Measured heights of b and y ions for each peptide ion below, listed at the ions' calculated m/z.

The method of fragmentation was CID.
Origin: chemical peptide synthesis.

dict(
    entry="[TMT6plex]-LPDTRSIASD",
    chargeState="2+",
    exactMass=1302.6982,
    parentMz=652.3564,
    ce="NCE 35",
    mz=[343.2543, 406.7450, 432.7065, 450.2610, 506.8031, 542.3217, 555.3340, 585.8376, 749.3788, 864.4058, 961.4585],
    y=[0.210, 0.020, 0.020, 0.020, 0.020, 0.050, 0.910, 0.140, 1.000, 0.030, 0.270],
    ann=["b1", "b5^2", "y8^2", "b6^2", "b7^2", "b8^2", "b3", "b9^2", "y7", "y8", "y9"]
)

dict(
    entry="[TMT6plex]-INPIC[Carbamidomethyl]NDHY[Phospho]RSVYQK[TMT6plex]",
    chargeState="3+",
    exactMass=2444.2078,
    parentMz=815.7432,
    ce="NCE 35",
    mz=[343.2543, 376.2757, 457.2972, 504.3343, 505.3032, 554.3500, 597.3004, 626.8181, 667.4340, 695.3475, 718.8152, 752.8610, 766.4661, 796.8657, 827.4647, 853.4981, 889.8978, 941.5076, 946.4398, 971.4476, 994.9662, 1009.5992, 1035.4769, 1051.9877, 1056.5345, 1193.5935, 1252.6289, 1389.6877],
    y=[0.130, 0.140, 0.230, 0.100, 0.040, 0.030, 0.030, 0.090, 0.320, 0.770, 0.040, 0.180, 1.000, 0.140, 0.050, 0.140, 0.070, 0.060, 0.200, 0.110, 0.430, 0.020, 0.100, 0.210, 0.680, 0.020, 0.010, 0.020],
    ann=["b1", "y1", "b2", "y2", "y6^2", "b3", "b8^2", "y7^2", "b4", "y8^2", "b9^2", "y9^2", "y4", "b10^2", "b5", "y5", "y11^2", "b6", "y12^2", "b13^2", "y13^2", "y6", "b14^2", "y14^2", "b7", "b8", "y7", "y8"]
)

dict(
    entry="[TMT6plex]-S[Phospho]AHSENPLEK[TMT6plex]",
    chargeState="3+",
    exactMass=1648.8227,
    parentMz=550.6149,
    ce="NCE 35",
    mz=[188.6415, 303.1359, 309.7048, 346.6519, 358.2312, 376.2757, 397.1686, 411.1732, 415.2527, 468.2057, 479.7740, 505.3183, 516.7211, 523.2900, 573.2631, 591.8195, 605.2646, 618.4024, 627.3380, 637.7844, 692.2966, 715.4551, 821.3392, 829.4981, 935.3821, 958.5406],
    y=[0.010, 0.100, 0.010, 0.060, 0.400, 0.480, 0.070, 0.250, 0.190, 0.710, 0.020, 1.000, 0.640, 0.140, 0.270, 0.010, 0.130, 0.240, 0.100, 0.290, 0.010, 0.690, 0.070, 0.120, 0.210, 0.010],
    ann=["y1^2", "b3^2", "y3^2", "b4^2", "y4^2", "y1", "b1", "b5^2", "y5^2", "b2", "y6^2", "y2", "b7^2", "y7^2", "b8^2", "y8^2", "b3", "y3", "y9^2", "b9^2", "b4", "y4", "b5", "y5", "b6", "y6"]
)

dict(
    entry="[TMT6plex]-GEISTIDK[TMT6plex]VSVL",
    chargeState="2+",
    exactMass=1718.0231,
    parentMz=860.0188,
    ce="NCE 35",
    mz=[287.1917, 416.2343, 417.2708, 501.8235, 529.3184, 616.3503, 651.8871, 652.4053, 701.4213, 717.3980, 744.9373, 774.5287, 794.4716, 830.4821, 889.5556, 945.5090, 1002.6396, 1103.6874, 1190.7194, 1302.7670, 1303.8035, 1432.8461],
    y=[0.020, 0.200, 0.020, 0.050, 0.120, 0.110, 0.410, 0.020, 0.390, 0.070, 0.850, 0.560, 1.000, 0.090, 0.120, 0.640, 0.060, 0.070, 0.150, 0.010, 0.100, 0.030],
    ann=["b1", "b2", "y4", "y7^2", "b3", "b4", "b8^2", "y10^2", "b9^2", "b5", "b10^2", "y5", "b11^2", "b6", "y6", "b7", "y7", "y8", "y9", "b8", "y10", "y11"]
)

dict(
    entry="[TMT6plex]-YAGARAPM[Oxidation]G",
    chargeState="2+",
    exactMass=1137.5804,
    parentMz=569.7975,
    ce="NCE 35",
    mz=[223.0747, 320.1275, 374.7188, 391.1646, 393.2336, 410.2374, 458.7637, 464.2707, 521.2921, 532.2814, 547.2657, 592.3292, 618.3028, 675.3243, 746.3614, 748.4304, 819.4675, 916.5202],
    y=[0.060, 0.580, 1.000, 0.200, 0.680, 0.640, 0.080, 0.420, 0.140, 0.280, 0.100, 0.220, 0.040, 0.500, 0.900, 0.280, 0.200, 0.220],
    ann=["y2", "y3", "b5^2", "y4", "b1", "b6^2", "b7^2", "b2", "b3", "b8^2", "y5", "b4", "y6", "y7", "y8", "b5", "b6", "b7"]
)

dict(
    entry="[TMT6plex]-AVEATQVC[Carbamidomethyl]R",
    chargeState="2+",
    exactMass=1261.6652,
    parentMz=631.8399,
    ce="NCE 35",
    mz=[301.2073, 335.1496, 400.2757, 432.2056, 434.2180, 481.7398, 529.3184, 562.2766, 600.3555, 663.3243, 701.4031, 734.3614, 829.4617, 863.4040, 928.5301, 962.4724, 1088.5608],
    y=[0.610, 0.070, 0.480, 0.020, 0.100, 0.010, 1.000, 0.110, 0.820, 0.240, 0.270, 0.990, 0.730, 0.730, 0.730, 0.820, 0.310],
    ann=["b1", "y2", "b2", "y7^2", "y3", "y8^2", "b3", "y4", "b4", "y5", "b5", "y6", "b6", "y7", "b7", "y8", "b8"]
)

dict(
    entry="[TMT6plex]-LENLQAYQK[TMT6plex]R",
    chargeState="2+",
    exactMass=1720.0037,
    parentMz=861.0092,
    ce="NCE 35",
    mz=[343.2543, 472.2969, 511.8009, 532.3768, 568.3429, 586.3398, 625.3644, 660.4354, 689.8857, 699.4238, 773.9533, 823.4988, 827.4824, 894.5359, 898.5195, 1022.5944, 1061.5829, 1135.6785, 1189.6415, 1249.7214, 1378.7640, 1546.8993],
    y=[0.387, 0.968, 0.065, 0.194, 0.065, 0.709, 1.000, 0.323, 0.355, 0.677, 0.871, 0.581, 0.968, 0.839, 0.516, 0.807, 0.387, 0.548, 0.387, 0.968, 0.774, 0.677],
    ann=["b1", "b2", "y6^2", "y2", "y7^2", "b3", "y8^2", "y3", "y9^2", "b4", "b9^2", "y4", "b5", "y5", "b6", "y6", "b7", "y7", "b8", "y8", "y9", "b9"]
)

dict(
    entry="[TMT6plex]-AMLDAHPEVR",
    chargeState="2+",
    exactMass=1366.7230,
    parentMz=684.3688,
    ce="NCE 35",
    mz=[274.1874, 301.2073, 432.2478, 434.7310, 483.2574, 500.2827, 534.2687, 545.3318, 547.7787, 597.3129, 637.3416, 660.3588, 708.3787, 731.3959, 823.4057, 868.4548, 936.4897, 1067.5303, 1094.5502, 1193.6187],
    y=[0.240, 0.080, 0.100, 0.020, 0.060, 0.140, 0.030, 0.070, 0.100, 0.060, 0.070, 1.000, 0.910, 0.150, 0.100, 0.250, 0.080, 0.100, 0.240, 0.060],
    ann=["y2", "b1", "b2", "b6^2", "b7^2", "y4", "y9^2", "b3", "b8^2", "b9^2", "y5", "b4", "y6", "b5", "y7", "b6", "y8", "y9", "b8", "b9"]
)

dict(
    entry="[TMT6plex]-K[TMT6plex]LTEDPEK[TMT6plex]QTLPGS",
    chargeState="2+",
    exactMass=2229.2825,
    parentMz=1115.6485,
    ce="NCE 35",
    mz=[587.4281, 700.5121, 801.5599, 814.9949, 879.0242, 929.5481, 930.6024, 959.5723, 986.0901, 1034.6165, 1045.6294, 1063.1272, 1185.6677, 1271.7247, 1300.6946, 1530.7849, 1643.8689],
    y=[0.060, 0.040, 0.020, 0.060, 0.140, 0.320, 0.090, 0.060, 0.780, 0.030, 1.000, 0.070, 0.520, 0.060, 0.040, 0.020, 0.020],
    ann=["b1", "b2", "b3", "b8^2", "b9^2", "b10^2", "b4", "y7", "b11^2", "b12^2", "b5", "b13^2", "y9", "b7", "y10", "y12", "y13"]
)

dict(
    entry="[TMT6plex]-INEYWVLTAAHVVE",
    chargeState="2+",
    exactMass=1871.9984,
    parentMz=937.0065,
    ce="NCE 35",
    mz=[483.2562, 554.2933, 586.3398, 625.3304, 726.3781, 749.4031, 764.4115, 765.8830, 813.9457, 839.4622, 863.4799, 1034.5509, 1147.6349, 1248.6826, 1319.7197, 1390.7568, 1530.7587],
    y=[0.030, 0.020, 0.020, 0.050, 0.020, 0.060, 0.840, 0.140, 1.000, 0.020, 0.740, 0.090, 0.070, 0.050, 0.040, 0.240, 0.010],
    ann=["y4", "y5", "b3", "y6", "y7", "b4", "b11^2", "y13^2", "b12^2", "y8", "b13^2", "b6", "b7", "b8", "b9", "b10", "y13"]
)

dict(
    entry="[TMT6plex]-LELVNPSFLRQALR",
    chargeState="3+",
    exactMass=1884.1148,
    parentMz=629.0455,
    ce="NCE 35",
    mz=[288.2030, 322.2036, 343.2543, 359.2401, 378.7456, 452.2798, 472.2969, 487.2987, 495.7958, 544.3222, 585.3809, 601.3436, 643.3998, 650.8779, 684.4493, 699.9189, 707.4199, 756.4839, 763.9482, 771.9412, 798.4922, 799.4668, 856.0089, 903.5523, 982.5771, 1087.6371, 1129.6455, 1242.7295],
    y=[0.020, 0.010, 0.100, 0.050, 0.020, 0.040, 0.290, 0.120, 0.010, 0.550, 0.460, 0.130, 0.020, 0.090, 0.370, 0.170, 0.410, 0.040, 0.190, 0.470, 0.480, 0.850, 1.000, 0.010, 0.030, 0.020, 0.020, 0.010],
    ann=["y2", "y5^2", "b1", "y3", "y6^2", "y7^2", "b2", "y4", "y8^2", "y9^2", "b3", "y10^2", "y5", "y11^2", "b4", "b10^2", "y12^2", "y6", "b11^2", "y13^2", "b5", "b12^2", "b13^2", "y7", "b7", "y9", "b8", "b9"]
)

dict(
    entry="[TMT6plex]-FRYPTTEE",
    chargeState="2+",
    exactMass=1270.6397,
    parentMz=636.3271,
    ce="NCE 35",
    mz=[377.2386, 378.1507, 397.2315, 448.2114, 479.1984, 498.2792, 533.3397, 562.8005, 576.2512, 696.4031, 739.3145, 894.5035, 895.4156, 995.5512, 1124.5938],
    y=[0.040, 0.040, 0.020, 0.070, 0.020, 0.120, 0.130, 1.000, 0.140, 0.080, 0.090, 0.030, 0.070, 0.030, 0.030],
    ann=["b1", "y3", "b4^2", "y7^2", "y4", "b6^2", "b2", "b7^2", "y5", "b3", "y6", "b5", "y7", "b6", "b7"]
)

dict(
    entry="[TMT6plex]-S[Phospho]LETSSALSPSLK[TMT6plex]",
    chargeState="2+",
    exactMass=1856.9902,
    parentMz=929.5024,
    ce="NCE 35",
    mz=[376.2757, 397.1686, 489.3598, 559.8346, 576.3918, 639.2952, 673.4446, 674.8797, 731.4218, 740.3429, 760.4766, 827.3749, 873.5607, 914.4070, 944.5978, 985.4441, 1031.6299, 1098.5282, 1118.6619, 1185.5602, 1219.7096, 1282.6129, 1348.7521, 1461.8362, 1482.7290],
    y=[0.330, 0.070, 0.090, 0.060, 0.050, 0.150, 1.000, 0.270, 0.020, 0.040, 0.630, 0.040, 0.420, 0.020, 0.150, 0.040, 0.190, 0.260, 0.190, 0.060, 0.290, 0.010, 0.100, 0.110, 0.030],
    ann=["y1", "b1", "y2", "y9^2", "y3", "b3", "y4", "y11^2", "y12^2", "b4", "y5", "b5", "y6", "b6", "y7", "b7", "y8", "b8", "y9", "b9", "y10", "b10", "y11", "y12", "b12"]
)